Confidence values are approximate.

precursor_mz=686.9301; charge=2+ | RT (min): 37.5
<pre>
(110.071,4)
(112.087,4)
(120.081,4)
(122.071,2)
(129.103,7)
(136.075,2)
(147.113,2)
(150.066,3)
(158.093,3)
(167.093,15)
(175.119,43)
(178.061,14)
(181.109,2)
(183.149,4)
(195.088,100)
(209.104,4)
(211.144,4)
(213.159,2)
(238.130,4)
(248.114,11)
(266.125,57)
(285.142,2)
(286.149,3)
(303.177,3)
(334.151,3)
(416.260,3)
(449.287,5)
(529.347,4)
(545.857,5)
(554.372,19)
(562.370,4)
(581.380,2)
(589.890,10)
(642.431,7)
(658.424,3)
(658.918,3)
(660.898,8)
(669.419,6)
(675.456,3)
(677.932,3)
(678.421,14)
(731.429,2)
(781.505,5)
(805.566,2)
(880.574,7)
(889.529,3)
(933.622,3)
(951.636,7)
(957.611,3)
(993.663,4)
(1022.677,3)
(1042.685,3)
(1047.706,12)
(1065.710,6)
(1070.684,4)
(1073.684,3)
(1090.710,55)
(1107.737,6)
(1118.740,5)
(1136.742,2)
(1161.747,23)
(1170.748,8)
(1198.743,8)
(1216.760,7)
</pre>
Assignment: GHAPLVRLLLQR 99%
Precursor error: -0.5 ppm
Explained intensity: 78%
What each peak is:
<pre>
(110.071,4) [imm(H)]
(112.087,4) [imm(R-17)]
(120.081,4) [n/a]
(122.071,2) [n/a]
(129.103,7) [n/a]
(136.075,2) [n/a]
(147.113,2) [n/a]
(150.066,3) [n/a]
(158.093,3) [y1-17]
(167.093,15) [a2]
(175.119,43) [y1]
(178.061,14) [n/a]
(181.109,2) [internal-HA-28]
(183.149,4) [internal-PL-28]
(195.088,100) [b2]
(209.104,4) [internal-HA]
(211.144,4) [internal-PL]
(213.159,2) [internal-LV]
(238.130,4) [a3]
(248.114,11) [b3-18]
(266.125,57) [b3]
(285.142,2) [n/a]
(286.149,3) [y2-17]
(303.177,3) [y2]
(334.151,3) [n/a]
(416.260,3) [y3]
(449.287,5) [n/a]
(529.347,4) [y4]
(545.857,5) [y9-17(2+)]
(554.372,19) [y9(2+)]
(562.370,4) [n/a]
(581.380,2) [y10-17(2+)]
(589.890,10) [y10(2+)]
(642.431,7) [y5]
(658.424,3) [y11(2+)]
(658.918,3) [n/a]
(660.898,8) [n/a]
(669.419,6) [n/a]
(675.456,3) [n/a]
(677.932,3) [precursor-18(2+)]
(678.421,14) [precursor-17(2+)]
(731.429,2) [b7]
(781.505,5) [y6-17]
(805.566,2) [n/a]
(880.574,7) [y7-17]
(889.529,3) [n/a]
(933.622,3) [n/a]
(951.636,7) [n/a]
(957.611,3) [n/a]
(993.663,4) [y8-17]
(1022.677,3) [n/a]
(1042.685,3) [a10]
(1047.706,12) [n/a]
(1065.710,6) [n/a]
(1070.684,4) [b10]
(1073.684,3) [n/a]
(1090.710,55) [y9-17]
(1107.737,6) [y9]
(1118.740,5) [n/a]
(1136.742,2) [n/a]
(1161.747,23) [y10-17]
(1170.748,8) [a11]
(1198.743,8) [b11]
(1216.760,7) [n/a]
</pre>

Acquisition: Ion dissociation was performed by HCD. Source: synthetic peptides.